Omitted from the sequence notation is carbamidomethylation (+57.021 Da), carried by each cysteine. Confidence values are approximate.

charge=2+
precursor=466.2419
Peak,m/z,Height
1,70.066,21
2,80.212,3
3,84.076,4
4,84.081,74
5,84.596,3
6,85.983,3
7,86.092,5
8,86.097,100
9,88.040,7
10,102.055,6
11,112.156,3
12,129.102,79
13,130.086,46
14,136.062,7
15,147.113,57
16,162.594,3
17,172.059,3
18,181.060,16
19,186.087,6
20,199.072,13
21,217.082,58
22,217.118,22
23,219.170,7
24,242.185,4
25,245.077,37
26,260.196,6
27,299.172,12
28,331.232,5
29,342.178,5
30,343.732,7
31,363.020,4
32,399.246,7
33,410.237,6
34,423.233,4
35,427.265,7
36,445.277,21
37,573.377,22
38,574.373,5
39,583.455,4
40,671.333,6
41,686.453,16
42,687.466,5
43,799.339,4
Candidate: (ac)-N(deam)SNKAINK
Match probability: 70%
Close rivals: (ac)-NSN(deam)KAINK [25%]
Positional isomers that this scan does not fully resolve.
Fragment matches, taking the likeliest candidate: 86.097 = imm. L/I, 129.102 = y1-H2O, 84.081 = imm. K-NH3, 217.082 = a2, 147.113 = y1, 130.086 = y1-NH3, 245.077 = b2, 573.377 = y5, 445.277 = y4, 299.172 = internal-AIN, 427.265 = y4-H2O, 671.333 = b6, 574.373 = y5 M+1

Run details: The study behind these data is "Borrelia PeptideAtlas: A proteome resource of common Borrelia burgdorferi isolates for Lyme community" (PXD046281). In terms of species, the sample is from Borreliella burgdorferi. Conditions of this sample: strain: B31-5A4; method: Q Exactive.